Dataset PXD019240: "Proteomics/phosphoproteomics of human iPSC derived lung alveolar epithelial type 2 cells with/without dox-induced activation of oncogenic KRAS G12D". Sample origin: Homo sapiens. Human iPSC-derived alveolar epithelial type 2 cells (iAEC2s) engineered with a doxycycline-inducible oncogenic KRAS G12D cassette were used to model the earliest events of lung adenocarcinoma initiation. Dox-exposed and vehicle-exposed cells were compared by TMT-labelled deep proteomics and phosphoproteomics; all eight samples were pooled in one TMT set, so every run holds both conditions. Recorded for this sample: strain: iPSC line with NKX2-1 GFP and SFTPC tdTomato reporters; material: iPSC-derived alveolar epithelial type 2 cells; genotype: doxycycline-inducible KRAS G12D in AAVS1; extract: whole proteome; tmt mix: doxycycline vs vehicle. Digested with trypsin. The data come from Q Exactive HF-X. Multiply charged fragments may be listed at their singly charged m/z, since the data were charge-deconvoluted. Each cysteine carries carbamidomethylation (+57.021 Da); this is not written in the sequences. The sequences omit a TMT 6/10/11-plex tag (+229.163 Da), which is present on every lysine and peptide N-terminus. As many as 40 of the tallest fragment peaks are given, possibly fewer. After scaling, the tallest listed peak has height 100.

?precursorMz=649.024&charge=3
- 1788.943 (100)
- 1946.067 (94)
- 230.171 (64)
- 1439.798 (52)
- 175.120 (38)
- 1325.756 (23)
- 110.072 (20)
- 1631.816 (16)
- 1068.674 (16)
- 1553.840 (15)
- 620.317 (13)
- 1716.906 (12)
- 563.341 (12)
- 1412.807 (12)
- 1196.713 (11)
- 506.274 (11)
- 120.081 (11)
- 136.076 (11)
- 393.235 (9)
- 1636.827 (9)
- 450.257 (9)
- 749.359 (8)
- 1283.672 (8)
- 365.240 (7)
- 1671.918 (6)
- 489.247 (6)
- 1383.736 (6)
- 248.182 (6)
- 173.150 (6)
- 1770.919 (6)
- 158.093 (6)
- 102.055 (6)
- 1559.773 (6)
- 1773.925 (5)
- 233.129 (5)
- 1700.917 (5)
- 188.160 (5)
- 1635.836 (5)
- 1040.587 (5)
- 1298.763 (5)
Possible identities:
1. YGLFKEENPYAR [high]
Monoisotopic mass: 1944.0511 Da
Explained intensity: 44%
Taxon: Homo sapiens
Residues the ladder does not order: F4-E6, P9-A11
Fragment matches:
- 1788.943 (100) "?"
- 1946.067 (94) "?"
- 230.171 (64) "whole tag"
- 1439.798 (52) "b8"
- 175.120 (38) "y1"
- 1325.756 (23) "b7"
- 110.072 (20) "?"
- 1631.816 (16) "?"
- 1068.674 (16) "?"
- 1553.840 (15) "?"
- 620.317 (13) "y5"
- 1716.906 (12) "?"
- 563.341 (12) "b3"
- 1412.807 (12) "?"
- 1196.713 (11) "b6"
- 506.274 (11) "y4"
- 120.081 (11) "immonium F"
- 136.076 (11) "immonium Y"
- 393.235 (9) "b1"
- 1636.827 (9) "?"
- 450.257 (9) "b2"
- 749.359 (8) "y6"
- 1283.672 (8) "?"
- 365.240 (7) "a1"
- 1671.918 (6) "?"
- 489.247 (6) "y4-NH3"
- 1383.736 (6) "?"
- 248.182 (6) "?"
- 173.150 (6) "?"
- 1770.919 (6) "?"
- 158.093 (6) "y1-NH3"
- 102.055 (6) "immonium E"
- 1559.773 (6) "?"
- 1773.925 (5) "?"
- 233.129 (5) "?"
- 1700.917 (5) "?"
- 188.160 (5) "?"
- 1635.836 (5) "?"
- 1040.587 (5) "?"
- 1298.763 (5) "?"